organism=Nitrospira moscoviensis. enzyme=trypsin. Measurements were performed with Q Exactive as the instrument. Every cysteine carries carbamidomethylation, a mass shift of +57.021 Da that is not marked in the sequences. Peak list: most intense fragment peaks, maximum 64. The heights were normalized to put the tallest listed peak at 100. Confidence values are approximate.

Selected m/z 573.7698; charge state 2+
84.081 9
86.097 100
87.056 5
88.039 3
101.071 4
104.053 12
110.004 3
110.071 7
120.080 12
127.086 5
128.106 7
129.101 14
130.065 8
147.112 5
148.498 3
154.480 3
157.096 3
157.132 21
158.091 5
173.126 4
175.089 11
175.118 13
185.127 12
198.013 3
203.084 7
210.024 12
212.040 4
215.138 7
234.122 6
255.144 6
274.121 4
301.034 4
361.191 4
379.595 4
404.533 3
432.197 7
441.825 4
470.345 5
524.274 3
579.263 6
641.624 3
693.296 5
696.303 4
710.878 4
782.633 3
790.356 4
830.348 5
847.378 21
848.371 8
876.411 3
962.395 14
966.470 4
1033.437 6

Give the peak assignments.
m/z 175.118: y1 +R
m/z 361.191: y2 +W
m/z 579.263: y4 +SM
m/z 790.356: y6 +PN
m/z 847.378: y7 +G
m/z 962.395: y8 +D
m/z 1033.437: y9 +A
m/z 185.127: b2 +IA
m/z 158.091: y1-NH3
m/z 830.348: y7-NH3
m/z 157.132: a2
m/z 86.097: immonium L/I
m/z 87.056: immonium N
m/z 88.039: immonium D
m/z 104.053: immonium M

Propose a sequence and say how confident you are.
IADGPNSMWR - 99%

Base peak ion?
m/z 86.097 is assigned as immonium L/I, that is, the immonium ion of leucine or isoleucine.

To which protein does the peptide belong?
Threonine synthase (thrC, A0A0K2GD70), residues 49 to 58.

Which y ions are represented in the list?
y1, y2, y4, y6, y7, y8 and y9.

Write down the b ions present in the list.
b2.